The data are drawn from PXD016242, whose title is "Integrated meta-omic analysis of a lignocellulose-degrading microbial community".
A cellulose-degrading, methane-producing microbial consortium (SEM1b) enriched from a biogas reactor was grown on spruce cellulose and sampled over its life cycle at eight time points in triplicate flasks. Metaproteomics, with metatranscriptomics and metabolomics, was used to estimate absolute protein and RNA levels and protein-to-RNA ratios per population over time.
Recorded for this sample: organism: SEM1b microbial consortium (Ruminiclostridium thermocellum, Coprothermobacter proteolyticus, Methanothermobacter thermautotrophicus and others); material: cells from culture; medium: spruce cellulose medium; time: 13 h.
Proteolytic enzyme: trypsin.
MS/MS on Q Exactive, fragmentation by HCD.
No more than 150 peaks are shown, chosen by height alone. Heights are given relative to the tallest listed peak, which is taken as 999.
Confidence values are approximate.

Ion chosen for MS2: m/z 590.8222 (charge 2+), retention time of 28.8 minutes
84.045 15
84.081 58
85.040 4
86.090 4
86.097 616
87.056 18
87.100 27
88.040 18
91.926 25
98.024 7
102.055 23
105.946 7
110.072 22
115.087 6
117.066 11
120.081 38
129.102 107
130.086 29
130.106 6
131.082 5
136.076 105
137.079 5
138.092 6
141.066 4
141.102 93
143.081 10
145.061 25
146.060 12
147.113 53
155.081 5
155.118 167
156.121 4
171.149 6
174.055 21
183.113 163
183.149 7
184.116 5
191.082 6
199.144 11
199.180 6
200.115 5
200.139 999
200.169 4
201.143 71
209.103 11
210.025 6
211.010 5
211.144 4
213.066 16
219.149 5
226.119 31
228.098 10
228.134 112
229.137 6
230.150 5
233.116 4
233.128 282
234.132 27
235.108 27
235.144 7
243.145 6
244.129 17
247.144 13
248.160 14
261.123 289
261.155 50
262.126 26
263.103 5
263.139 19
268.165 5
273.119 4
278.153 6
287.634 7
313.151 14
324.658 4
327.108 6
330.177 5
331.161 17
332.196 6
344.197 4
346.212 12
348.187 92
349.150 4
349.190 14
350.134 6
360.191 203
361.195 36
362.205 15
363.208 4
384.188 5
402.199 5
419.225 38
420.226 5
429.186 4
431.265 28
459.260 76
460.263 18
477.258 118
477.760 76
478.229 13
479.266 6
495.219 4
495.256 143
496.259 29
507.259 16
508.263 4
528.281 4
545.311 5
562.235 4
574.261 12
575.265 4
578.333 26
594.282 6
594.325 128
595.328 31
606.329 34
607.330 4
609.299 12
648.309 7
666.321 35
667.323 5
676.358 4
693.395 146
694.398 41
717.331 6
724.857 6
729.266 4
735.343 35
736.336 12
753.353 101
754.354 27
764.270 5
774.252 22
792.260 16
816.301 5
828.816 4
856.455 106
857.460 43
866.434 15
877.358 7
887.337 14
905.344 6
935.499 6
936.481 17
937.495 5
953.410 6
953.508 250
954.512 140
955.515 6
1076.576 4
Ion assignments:
mz,ion
147.113,y1+ +K
261.155,y2+ +N
348.187,y3+ +S
495.256,y4+ +F
594.325,y5+ +V
693.395,y6+ +V
856.455,y7+ +Y
953.508,y8+ +P
477.258,y8++
228.134,b2+ +NI
129.102,y1-H2O+
130.086,y1-NH3+
243.145,y2-H2O+
244.129,y2-NH3+
330.177,y3-H2O+
331.161,y3-NH3+
478.229,y4-NH3+
935.499,y8-H2O+
936.481,y8-NH3+
87.056,a1+
200.139,a2+
171.149,internal-VV-CO
183.149,internal-IP-CO
199.144,internal-VV
211.144,internal-IP
219.149,internal-VF-CO
233.128,internal-PY-CO
235.108,internal-FS
235.144,internal-YV-CO
247.144,internal-VF
261.123,internal-PY
263.139,internal-YV
346.212,internal-VVF
349.150,internal-FSN
360.191,internal-PYV
362.205,internal-YVV
459.260,internal-PYVV
606.329,internal-PYVVF
84.081,imm(K-NH3)
86.097,imm(L/I)
120.081,imm(F)
136.076,imm(Y)
87.100,imm(L/I) M+1
130.106,y1-H2O+ M+1
137.079,imm(Y) M+1
201.143,a2+ M+1
229.137,b2+ M+1
234.132,internal-PY-CO M+1
262.126,internal-PY M+1
349.190,y3+ M+1
361.195,internal-PYV M+1
363.208,internal-YVV M+1
460.263,internal-PYVV M+1
477.760,y8++ M+1
496.259,y4+ M+1
595.328,y5+ M+1
607.330,internal-PYVVF M+1
694.398,y6+ M+1
857.460,y7+ M+1
954.512,y8+ M+1
955.515,y8+ M+2
Likeliest peptide: NIPYVVFSNK
Certainty: almost certain, 99%
Alternatives: none found
Molecular formula: C56H85N13O15
Calculated monoisotopic mass: 1179.6288 Da
Share of listed intensity explained: 78%
Cleavages seen: 8 of 9
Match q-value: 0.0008
Protein's organism: Methanothermobacter thermautotrophicus
Measured neutral mass: 1179.630 Da
Order not fixed by the main ion series: N1-I2